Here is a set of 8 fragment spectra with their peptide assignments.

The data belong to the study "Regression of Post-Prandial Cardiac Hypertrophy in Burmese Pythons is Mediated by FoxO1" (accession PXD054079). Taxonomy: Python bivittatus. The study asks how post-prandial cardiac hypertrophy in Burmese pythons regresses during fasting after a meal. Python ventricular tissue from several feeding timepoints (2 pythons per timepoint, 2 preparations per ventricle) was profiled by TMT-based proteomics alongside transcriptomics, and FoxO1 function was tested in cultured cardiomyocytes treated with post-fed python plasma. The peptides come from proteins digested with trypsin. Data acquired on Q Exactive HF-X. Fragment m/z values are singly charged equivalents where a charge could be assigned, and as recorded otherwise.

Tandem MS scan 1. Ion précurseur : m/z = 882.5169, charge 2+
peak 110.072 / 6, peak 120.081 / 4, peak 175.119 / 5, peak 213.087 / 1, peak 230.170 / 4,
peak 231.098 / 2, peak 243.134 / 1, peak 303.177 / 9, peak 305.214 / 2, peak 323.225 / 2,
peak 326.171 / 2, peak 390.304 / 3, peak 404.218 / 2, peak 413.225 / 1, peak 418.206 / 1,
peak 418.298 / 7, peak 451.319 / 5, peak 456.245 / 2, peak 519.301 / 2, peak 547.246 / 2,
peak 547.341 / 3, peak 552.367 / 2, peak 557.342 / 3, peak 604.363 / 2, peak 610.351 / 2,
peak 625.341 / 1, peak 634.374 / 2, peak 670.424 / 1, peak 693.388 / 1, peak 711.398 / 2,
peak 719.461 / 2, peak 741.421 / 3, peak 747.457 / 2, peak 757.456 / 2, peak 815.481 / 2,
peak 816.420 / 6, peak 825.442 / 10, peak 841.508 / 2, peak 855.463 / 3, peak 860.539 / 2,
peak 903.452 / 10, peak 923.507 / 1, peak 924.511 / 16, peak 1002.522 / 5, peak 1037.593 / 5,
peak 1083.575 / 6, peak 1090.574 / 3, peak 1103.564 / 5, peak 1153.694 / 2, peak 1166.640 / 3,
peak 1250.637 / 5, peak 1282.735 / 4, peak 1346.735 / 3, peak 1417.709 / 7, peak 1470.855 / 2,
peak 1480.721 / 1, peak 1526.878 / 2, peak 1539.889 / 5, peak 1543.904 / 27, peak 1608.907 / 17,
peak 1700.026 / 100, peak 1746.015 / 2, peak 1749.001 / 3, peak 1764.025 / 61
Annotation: 1764.03 precursor, 418.30 b1, 175.12 y1, 1282.74 y12-CH4SO, 390.30 a1, 1346.74 y12, 547.34 b2, 557.34 y5, 747.46 b4, 305.21 cleaved tag, 1153.69 y11-CH4SO, 860.54 b5, 719.46 a4, 634.37 b3, 757.46 y7, 670.42 y6
Best hit: (tmtpro)-IESILM(ox)SLPLTAR [90%]
Precursor error: +0.3 ppm

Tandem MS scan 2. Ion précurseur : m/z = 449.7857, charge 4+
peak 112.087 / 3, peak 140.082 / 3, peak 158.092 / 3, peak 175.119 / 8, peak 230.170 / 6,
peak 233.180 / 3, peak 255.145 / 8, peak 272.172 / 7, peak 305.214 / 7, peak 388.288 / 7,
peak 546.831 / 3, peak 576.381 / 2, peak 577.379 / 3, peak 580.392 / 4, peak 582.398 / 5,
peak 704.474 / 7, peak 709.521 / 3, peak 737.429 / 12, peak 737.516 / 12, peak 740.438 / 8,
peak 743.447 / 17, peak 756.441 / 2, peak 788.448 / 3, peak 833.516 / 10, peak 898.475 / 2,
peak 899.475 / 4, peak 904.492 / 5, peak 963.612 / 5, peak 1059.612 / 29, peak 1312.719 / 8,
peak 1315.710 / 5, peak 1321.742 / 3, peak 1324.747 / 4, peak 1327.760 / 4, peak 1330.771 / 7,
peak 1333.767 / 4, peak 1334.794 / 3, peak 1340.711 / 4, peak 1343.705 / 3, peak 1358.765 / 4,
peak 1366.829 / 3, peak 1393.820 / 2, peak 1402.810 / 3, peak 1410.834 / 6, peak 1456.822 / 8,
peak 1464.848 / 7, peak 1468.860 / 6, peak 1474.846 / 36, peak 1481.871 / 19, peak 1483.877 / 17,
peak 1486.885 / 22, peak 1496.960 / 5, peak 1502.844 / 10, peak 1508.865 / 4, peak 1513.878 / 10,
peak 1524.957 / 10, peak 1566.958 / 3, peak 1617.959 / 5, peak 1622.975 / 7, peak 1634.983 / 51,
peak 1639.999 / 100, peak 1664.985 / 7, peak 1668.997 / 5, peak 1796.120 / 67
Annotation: 1796.12 precursor, 1059.61 y6, 737.52 b1, 1524.96 b5, 833.52 y4, 175.12 y1, 255.15 y2-NH3, 272.17 y2, 704.47 y3, 305.21 cleaved tag, 963.61 b3, 1496.96 a5, 709.52 a1, 112.09 immonium R-NH3, 546.83 b4^2, 158.09 y1-NH3
Best hit: (tmtpro)-K(tmtpro)PEEK(tmtpro)PR [99%]
Precursor error: -0.0 ppm

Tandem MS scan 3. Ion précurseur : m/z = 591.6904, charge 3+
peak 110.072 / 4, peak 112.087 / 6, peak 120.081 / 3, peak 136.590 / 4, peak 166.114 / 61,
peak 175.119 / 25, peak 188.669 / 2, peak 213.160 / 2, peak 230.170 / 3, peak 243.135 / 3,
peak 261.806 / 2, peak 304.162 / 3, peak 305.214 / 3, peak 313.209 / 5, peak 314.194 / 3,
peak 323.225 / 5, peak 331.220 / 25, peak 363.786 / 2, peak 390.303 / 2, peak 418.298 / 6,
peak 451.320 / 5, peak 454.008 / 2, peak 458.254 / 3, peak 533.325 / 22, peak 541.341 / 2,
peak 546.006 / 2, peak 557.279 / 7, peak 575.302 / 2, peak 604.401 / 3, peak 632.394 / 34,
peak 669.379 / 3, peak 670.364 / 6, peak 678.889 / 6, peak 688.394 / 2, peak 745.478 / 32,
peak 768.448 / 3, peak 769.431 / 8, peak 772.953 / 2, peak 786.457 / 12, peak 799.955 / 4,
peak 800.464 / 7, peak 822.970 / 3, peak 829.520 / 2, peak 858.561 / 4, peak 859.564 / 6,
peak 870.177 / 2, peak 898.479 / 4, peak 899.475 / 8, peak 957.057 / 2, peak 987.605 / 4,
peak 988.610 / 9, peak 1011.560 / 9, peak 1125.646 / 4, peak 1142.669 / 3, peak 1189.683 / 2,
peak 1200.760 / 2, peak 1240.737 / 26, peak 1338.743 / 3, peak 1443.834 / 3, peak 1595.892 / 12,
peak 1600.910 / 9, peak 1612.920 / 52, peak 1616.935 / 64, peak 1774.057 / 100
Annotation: 166.11 y2^2, 632.39 b3, 745.48 b4, 1240.74 y10, 175.12 y1, 331.22 y2, 533.33 b2, 786.46 y6, 1011.56 y8-NH3, 769.43 y6-NH3, 557.28 y4-NH3, 670.36 y5-NH3, 418.30 b1, 112.09 immonium R-NH3, 313.21 y2-H2O, 858.56 b5, 987.61 b6, 898.48 y7-NH3, 314.19 y2-NH3, 669.38 y5-H2O, 604.40 a3, 768.45 y6-H2O, 305.21 cleaved tag, 1338.74 y11-NH3, 458.25 y7^2, 243.14 int. LE, 213.16 int. VL, 390.30 a1
Best hit: (tmtpro)-IDVLLEVLQDRR [99%]
Precursor error: +0.7 ppm

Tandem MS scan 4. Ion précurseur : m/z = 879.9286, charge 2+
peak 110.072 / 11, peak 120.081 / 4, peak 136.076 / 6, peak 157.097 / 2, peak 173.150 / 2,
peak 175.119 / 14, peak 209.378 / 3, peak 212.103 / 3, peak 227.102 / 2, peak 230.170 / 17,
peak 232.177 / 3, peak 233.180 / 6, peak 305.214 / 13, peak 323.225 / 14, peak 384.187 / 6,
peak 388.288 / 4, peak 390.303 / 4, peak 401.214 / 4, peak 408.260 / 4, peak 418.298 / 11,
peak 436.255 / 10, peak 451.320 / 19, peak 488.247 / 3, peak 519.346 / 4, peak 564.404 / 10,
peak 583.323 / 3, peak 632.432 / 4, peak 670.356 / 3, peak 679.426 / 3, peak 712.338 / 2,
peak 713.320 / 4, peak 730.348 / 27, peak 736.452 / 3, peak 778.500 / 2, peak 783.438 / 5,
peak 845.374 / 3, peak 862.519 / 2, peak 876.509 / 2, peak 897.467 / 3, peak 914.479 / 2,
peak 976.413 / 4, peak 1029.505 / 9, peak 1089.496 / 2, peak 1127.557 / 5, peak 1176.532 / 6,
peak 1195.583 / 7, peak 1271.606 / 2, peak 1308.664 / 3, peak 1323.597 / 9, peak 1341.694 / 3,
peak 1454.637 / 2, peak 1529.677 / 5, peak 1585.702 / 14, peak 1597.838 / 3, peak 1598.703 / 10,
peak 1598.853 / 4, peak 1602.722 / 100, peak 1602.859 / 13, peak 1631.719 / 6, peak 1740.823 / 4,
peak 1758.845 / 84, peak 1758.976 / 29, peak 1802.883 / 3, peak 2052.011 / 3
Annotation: 1758.85 precursor, 730.35 y6, 175.12 y1, 305.21 cleaved tag, 436.26 b1, 1323.60 y11, 1029.51 b6, 384.19 y3-NH3, 1176.53 y10, 783.44 b4, 401.21 y3, 120.08 immonium F, 976.41 y8, 408.26 a1, 713.32 y6-NH3, 583.32 b2, 845.37 y7, 488.25 y4, 670.36 b3, 914.48 b5, 712.34 y6-H2O, 1089.50 y9, 1271.61 b8
Best hit: (tmtpro)-MFSLMDQNSPER [99%]
Precursor error: +1.4 ppm

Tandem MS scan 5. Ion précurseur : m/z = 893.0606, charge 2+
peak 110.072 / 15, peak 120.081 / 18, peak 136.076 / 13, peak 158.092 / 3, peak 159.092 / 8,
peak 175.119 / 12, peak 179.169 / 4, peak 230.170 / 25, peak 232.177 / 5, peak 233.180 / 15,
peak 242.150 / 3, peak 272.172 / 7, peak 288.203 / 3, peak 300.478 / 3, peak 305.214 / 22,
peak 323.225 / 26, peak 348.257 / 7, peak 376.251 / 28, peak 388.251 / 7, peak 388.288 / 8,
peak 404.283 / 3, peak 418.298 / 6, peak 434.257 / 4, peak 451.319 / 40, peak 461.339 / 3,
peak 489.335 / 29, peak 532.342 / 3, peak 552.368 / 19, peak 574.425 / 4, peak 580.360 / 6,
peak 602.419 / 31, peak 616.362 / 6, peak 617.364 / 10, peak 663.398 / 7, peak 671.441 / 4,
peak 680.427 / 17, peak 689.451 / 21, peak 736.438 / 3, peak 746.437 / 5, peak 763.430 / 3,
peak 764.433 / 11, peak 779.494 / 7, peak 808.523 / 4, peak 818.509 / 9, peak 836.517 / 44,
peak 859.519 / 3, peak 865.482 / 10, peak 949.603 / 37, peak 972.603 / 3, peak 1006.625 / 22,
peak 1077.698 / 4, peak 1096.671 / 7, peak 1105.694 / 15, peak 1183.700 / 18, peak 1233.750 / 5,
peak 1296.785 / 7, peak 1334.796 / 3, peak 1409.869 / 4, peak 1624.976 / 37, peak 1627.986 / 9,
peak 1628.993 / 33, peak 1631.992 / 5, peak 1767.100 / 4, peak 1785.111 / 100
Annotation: 1785.11 precursor, 836.52 b5, 451.32 y1, 949.60 b6, 602.42 b3, 489.34 b2, 376.25 b1, 1006.63 b7, 305.21 cleaved tag, 689.45 b4, 552.37 y2, 1183.70 y8, 120.08 immonium F, 680.43 y3, 1105.69 b8, 818.51 b5-H2O, 779.49 y4, 1096.67 y7, 663.40 y3-NH3, 348.26 a1, 1296.79 y9, 1233.75 b9, 1409.87 y10, 671.44 b4-H2O, 1077.70 a8, 808.52 a5, 574.43 a3, 461.34 a2, 1334.80 b10
Best hit: (tmtpro)-ALLSFLGVQTK(tmtpro) [99%]
Precursor error: +0.5 ppm

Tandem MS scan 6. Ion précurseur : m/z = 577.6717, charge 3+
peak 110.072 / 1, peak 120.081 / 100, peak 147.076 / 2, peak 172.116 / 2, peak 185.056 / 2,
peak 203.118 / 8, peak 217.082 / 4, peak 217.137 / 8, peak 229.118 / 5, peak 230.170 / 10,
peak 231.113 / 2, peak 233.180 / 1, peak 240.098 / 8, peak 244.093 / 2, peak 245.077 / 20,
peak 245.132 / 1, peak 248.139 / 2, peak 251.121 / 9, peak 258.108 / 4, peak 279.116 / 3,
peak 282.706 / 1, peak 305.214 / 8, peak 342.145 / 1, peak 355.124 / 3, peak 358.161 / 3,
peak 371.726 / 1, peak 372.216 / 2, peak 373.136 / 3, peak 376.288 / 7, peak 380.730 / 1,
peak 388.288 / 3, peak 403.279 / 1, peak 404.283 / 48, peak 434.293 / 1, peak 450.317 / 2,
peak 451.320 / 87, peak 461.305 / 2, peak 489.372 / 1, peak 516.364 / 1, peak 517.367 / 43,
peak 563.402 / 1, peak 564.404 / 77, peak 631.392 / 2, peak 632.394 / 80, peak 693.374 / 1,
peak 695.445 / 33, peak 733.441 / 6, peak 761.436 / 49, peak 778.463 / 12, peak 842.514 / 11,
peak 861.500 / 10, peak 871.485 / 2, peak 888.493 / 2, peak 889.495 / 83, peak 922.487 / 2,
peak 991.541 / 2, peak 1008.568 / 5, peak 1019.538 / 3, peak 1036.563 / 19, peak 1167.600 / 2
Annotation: 120.08 immonium F, 451.32 y1, 889.50 b5, 632.39 b3, 564.40 y2, 761.44 b4, 404.28 b1, 517.37 b2, 695.45 y3, 245.08 int. DE, 1036.56 b6, 842.51 y4, 861.50 a5, 251.12 int. FM-CO, 240.10 int. EQ-H2O, 305.21 cleaved tag, 217.14 int. ML-CO, 376.29 a1, 733.44 a4, 1008.57 a6, 229.12 int. ID, 258.11 int. EQ, 217.08 int. DE-CO, 373.14 int. DEQ, 358.16 int. IDE, 279.12 int. FM, 355.12 int. DEQ-H2O, 1019.54 b6-NH3, 871.49 b5-H2O, 1167.60 b7, 489.37 a2, 434.29 y1-NH3, 282.71 y2^2, 245.13 int. ML
Best hit: (tmtpro)-VIDEQFMLK(tmtpro) [99%]
Precursor error: -0.1 ppm

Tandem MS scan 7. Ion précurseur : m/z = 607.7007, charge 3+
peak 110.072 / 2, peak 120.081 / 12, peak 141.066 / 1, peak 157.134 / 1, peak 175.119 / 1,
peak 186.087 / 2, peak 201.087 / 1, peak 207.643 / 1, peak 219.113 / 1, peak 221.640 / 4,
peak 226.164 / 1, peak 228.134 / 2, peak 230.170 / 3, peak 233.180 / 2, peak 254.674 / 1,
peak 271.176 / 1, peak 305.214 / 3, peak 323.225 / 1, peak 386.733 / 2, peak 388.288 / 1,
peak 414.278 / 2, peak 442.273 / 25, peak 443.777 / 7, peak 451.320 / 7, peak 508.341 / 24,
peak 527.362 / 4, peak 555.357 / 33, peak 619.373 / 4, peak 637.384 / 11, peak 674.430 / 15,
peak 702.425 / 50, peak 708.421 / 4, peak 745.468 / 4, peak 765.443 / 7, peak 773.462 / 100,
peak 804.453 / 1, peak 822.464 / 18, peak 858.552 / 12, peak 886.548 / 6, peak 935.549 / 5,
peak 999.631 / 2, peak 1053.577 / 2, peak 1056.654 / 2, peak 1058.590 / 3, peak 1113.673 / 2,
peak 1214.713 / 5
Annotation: 773.46 b4, 702.43 b3, 555.36 b2, 442.27 b1, 508.34 y2, 822.46 y6, 674.43 a3, 858.55 a5, 120.08 immonium F, 637.38 y3, 451.32 y1, 765.44 y5, 443.78 b5^2, 886.55 b5, 935.55 y7, 619.37 y3-H2O, 708.42 y4, 745.47 a4, 527.36 a2, 221.64 b1^2, 305.21 cleaved tag, 999.63 b6, 110.07 immonium H, 414.28 a1, 228.13 int. LGG, 1056.65 b7, 1113.67 b8, 186.09 int. GGA, 254.67 y2^2, 201.09 int. AE, 804.45 y6-H2O, 226.16 y1^2, 219.11 int. FA
Best hit: (tmtpro)-HLFAILGGAEGK(tmtpro) [99%]
Precursor error: -0.2 ppm

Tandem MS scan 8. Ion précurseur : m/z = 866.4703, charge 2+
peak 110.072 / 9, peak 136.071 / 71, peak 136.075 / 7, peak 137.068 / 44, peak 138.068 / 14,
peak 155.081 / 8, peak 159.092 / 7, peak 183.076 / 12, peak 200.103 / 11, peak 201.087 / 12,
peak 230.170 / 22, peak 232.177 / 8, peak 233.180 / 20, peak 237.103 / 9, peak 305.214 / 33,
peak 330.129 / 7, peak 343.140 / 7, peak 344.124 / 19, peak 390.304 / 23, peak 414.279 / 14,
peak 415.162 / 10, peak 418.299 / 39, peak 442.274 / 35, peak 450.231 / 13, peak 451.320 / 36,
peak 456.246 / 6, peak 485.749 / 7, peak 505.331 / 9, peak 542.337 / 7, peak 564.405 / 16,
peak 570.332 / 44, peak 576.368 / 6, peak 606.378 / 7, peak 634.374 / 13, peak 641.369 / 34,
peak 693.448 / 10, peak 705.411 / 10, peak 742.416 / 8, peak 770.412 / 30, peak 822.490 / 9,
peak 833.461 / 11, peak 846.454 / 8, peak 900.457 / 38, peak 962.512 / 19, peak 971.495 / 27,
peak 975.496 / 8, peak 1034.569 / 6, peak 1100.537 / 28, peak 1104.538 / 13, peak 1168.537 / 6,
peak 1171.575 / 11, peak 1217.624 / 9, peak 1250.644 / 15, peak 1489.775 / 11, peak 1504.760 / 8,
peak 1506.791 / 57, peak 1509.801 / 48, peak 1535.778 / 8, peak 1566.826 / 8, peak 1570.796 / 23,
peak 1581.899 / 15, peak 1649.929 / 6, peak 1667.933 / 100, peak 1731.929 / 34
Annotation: 418.30 b1, 451.32 y1, 1731.93 precursor, 305.21 cleaved tag, 390.30 a1, 564.41 y2, 1250.64 y8-CH4SO, 1104.54 b7-CH4SO, 634.37 b3, 693.45 y3, 1217.62 b8-CH4SO, 505.33 b2, 822.49 y4, 975.50 b6-CH4SO, 846.45 b5-CH4SO, 606.38 a3, 1168.54 b7, 1034.57 y6-CH4SO
Best hit: (tmtpro)-ISEM(ox)EEELK(tmtpro) [90%]
Precursor error: +0.2 ppm